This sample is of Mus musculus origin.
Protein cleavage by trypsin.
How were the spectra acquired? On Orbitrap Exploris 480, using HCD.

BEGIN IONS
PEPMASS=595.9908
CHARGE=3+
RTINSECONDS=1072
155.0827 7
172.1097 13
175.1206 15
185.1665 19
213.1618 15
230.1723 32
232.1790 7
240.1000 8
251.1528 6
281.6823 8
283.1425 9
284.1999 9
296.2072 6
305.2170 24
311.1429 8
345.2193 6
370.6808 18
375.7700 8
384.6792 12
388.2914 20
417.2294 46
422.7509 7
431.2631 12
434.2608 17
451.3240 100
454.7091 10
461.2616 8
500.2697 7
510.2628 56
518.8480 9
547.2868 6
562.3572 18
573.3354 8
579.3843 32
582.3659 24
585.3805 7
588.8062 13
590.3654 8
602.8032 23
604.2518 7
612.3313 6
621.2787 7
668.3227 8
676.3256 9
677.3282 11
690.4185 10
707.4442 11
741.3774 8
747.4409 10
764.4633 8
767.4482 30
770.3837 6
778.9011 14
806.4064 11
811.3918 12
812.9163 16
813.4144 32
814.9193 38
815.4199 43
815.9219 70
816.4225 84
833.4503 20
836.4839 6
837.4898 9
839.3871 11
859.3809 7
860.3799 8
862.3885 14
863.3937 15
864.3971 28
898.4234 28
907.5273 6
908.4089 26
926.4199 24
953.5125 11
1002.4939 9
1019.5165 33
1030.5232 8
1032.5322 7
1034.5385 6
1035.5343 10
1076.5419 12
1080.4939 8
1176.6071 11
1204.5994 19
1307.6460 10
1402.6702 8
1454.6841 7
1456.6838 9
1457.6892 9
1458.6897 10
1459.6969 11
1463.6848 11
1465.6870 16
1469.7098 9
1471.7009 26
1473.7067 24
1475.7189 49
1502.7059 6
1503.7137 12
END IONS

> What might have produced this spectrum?
(+304.21)-ERQDADGQMK(+304.21) - 99%

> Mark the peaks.
451.3240 is y1, 582.3659 is y2, 767.4482 is y4, 953.5125 is y6, 434.2608 is b1, 590.3654 is b2, 833.4503 is b4, 417.2294 is b4²⁺, 1019.5165 is b6, 510.2628 is b6²⁺, 1076.5419 is b7, 1204.5994 is b8, 602.8032 is b8²⁺, 668.3227 is b9²⁺, 573.3354 is b2-NH3, 816.4225 is b4-NH3, 1002.4939 is b6-NH3, 1176.6071 is a8, 305.2170 is whole tag

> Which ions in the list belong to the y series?
y1, y2, y4 and y6.

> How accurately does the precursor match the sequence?
A theoretical m/z of 595.9852 puts the error at +9.5 ppm.